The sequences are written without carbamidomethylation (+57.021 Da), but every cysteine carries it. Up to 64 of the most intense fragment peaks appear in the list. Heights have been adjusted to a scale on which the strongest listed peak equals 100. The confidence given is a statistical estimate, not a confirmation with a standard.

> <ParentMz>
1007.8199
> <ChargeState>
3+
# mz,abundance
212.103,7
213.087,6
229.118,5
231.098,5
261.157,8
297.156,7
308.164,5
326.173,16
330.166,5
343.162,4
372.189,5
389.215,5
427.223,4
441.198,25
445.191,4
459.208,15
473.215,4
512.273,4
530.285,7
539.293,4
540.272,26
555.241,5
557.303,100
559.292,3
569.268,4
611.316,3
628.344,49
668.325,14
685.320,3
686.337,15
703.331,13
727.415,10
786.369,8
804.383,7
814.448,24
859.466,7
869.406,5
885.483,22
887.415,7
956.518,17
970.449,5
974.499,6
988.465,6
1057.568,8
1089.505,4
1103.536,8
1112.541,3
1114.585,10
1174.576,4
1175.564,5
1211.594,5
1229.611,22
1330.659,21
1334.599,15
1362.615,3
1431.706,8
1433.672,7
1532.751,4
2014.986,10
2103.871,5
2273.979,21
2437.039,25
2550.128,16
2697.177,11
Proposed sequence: ETIDVQPLDTFETTTTN[+0.9840]GTAASVAPAQNK
Confidence: 0.99
Other contenders: none
Elemental formula: C128H205N33O51
Peak assignments: 261.157 y2, 389.215 y3, 557.303 y5, 628.344 y6, 727.415 y7, 814.448 y8, 885.483 y9, 956.518 y10, 1057.568 y11, 1114.585 y12, 1229.611 y13, 1330.659 y14, 1431.706 y15, 1532.751 y16, 231.098 b2, 459.208 b4, 686.337 b6, 1112.541 b10, 372.189 y3-NH3, 611.316 y6-NH3, 1211.594 y13-H2O, 213.087 b2-H2O, 326.173 b3-H2O, 441.198 b4-H2O, 540.272 b5-H2O, 668.325 b6-H2O, 229.118 internal ID, 297.156 internal PAQ, 330.166 internal TID, 343.162 internal DVQ, 703.331 internal PLDTFE

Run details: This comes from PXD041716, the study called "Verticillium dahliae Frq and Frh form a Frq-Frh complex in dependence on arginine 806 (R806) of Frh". Sample source (organism): Verticillium dahliae JR2. The peptides come from proteins digested with trypsin. The mass spectrometer was Q Exactive HF. The peak lists were processed by MaxQuant, which moves fragments of known charge to their 1+ m/z.